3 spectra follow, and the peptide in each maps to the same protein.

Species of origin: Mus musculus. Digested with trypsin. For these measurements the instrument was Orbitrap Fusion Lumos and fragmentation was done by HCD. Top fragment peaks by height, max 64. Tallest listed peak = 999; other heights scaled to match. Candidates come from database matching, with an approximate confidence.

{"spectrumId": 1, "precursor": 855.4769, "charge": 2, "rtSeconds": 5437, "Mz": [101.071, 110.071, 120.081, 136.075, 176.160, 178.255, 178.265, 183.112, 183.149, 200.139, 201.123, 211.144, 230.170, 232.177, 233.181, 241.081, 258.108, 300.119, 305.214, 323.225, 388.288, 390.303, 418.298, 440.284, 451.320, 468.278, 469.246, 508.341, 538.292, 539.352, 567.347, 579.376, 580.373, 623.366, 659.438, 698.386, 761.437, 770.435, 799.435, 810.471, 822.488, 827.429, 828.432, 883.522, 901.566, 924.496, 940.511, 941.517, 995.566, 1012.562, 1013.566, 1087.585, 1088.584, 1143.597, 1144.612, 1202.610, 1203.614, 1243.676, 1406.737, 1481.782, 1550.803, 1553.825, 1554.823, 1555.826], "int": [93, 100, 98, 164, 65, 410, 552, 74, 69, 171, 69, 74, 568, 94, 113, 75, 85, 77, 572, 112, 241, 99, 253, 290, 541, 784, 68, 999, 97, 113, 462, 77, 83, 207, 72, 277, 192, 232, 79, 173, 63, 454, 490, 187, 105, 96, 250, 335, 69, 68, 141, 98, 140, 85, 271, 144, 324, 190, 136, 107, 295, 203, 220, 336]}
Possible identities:
- [TMTpro]-YVMELFDGK[TMTpro] (confidence 99%)
What each peak is: 120.081 = imm F | 136.075 = imm Y | 305.214 = tag ion | 440.284 = a1 | 451.320 = y1 | 468.278 = b1 | 508.341 = y2 | 539.352 = a2 | 567.347 = b2 | 623.366 = y3 | 698.386 = b3 | 770.435 = y4 | 799.435 = a4 | 827.429 = b4 | 883.522 = y5 | 940.511 = b5 | 1012.562 = y6 | 1087.585 = b6 | 1143.597 = y7 | 1202.610 = b7

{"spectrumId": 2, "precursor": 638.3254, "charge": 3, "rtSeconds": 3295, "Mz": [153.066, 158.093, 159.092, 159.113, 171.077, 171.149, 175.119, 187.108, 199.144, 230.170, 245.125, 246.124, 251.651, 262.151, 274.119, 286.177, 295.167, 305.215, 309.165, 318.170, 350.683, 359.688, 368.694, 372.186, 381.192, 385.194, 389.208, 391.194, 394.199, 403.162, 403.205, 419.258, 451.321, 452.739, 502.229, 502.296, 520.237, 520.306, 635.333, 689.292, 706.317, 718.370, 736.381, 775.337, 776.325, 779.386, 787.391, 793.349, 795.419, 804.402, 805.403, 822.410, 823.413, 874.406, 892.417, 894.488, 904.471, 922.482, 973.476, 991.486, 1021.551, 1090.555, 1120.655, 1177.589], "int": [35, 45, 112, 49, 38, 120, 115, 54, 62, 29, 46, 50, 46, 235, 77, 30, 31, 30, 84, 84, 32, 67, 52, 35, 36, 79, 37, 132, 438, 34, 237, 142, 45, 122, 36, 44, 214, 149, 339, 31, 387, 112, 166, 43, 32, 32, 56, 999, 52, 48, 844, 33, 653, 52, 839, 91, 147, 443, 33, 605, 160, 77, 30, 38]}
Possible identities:
- [TMTpro]-NTDTSVVVSWEESR (confidence 99%)
What each peak is: 158.093 = y1-NH3 | 159.092 = imm W | 159.113 = SV-CO internal | 171.149 = VV-CO internal | 175.119 = y1 | 187.108 = SV internal | 199.144 = VV internal | 245.125 = y2-NH3 | 246.124 = SW-CO internal | 262.151 = y2 | 274.119 = SW internal | 286.177 = SVV internal | 305.215 = tag ion | 391.194 = y3 | 403.162 = SWE internal | 419.258 = b1 | 502.229 = y4-H2O | 502.296 = b2-H2O | 520.237 = y4 | 520.306 = b2 | 635.333 = b3 | 689.292 = y5-NH3 | 706.317 = y5 | 718.370 = b4-H2O | 736.381 = b4 | 775.337 = y6-H2O | 776.325 = y6-NH3 | 793.349 = y6 | 795.419 = a5 | 805.403 = b5-H2O | 823.413 = b5 | 874.406 = y7-H2O | 892.417 = y7 | 894.488 = a6 | 904.471 = b6-H2O | 922.482 = b6 | 973.476 = y8-H2O | 991.486 = y8 | 1021.551 = b7 | 1090.555 = y9 | 1177.589 = y10

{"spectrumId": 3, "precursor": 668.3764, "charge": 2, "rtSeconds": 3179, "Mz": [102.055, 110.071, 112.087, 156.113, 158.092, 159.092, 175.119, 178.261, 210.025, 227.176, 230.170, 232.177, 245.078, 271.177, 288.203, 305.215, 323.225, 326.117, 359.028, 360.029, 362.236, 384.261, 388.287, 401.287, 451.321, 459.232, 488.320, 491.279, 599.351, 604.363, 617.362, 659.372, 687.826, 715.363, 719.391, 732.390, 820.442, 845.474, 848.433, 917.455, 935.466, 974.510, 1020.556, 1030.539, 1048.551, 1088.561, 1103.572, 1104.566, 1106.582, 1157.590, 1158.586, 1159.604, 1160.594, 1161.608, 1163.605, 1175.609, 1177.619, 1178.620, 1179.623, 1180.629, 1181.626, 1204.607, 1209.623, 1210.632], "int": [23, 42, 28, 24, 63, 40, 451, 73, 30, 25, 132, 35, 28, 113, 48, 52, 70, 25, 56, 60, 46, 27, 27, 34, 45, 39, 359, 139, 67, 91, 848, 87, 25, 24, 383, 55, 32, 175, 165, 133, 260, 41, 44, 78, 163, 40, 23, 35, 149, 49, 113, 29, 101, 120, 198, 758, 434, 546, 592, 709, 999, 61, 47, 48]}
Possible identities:
- [TMTpro]-GELDESLLR (confidence 99%)
What each peak is: 102.055 = imm E | 112.087 = imm R-NH3 | 158.092 = y1-NH3 | 175.119 = y1 | 271.177 = y2-NH3 | 288.203 = y2 | 305.215 = tag ion | 362.236 = b1 | 384.261 = y3-NH3 | 401.287 = y3 | 488.320 = y4 | 491.279 = b2 | 599.351 = y5-H2O | 604.363 = b3 | 617.362 = y5 | 659.372 = precursor-H2O++ | 715.363 = y6-NH3 | 719.391 = b4 | 732.390 = y6 | 820.442 = a5 | 845.474 = y7 | 848.433 = b5 | 917.455 = b6-H2O | 935.466 = b6 | 974.510 = y8 | 1020.556 = a7 | 1030.539 = b7-H2O | 1048.551 = b7

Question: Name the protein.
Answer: Myomesin-1 (Myom1, Q62234).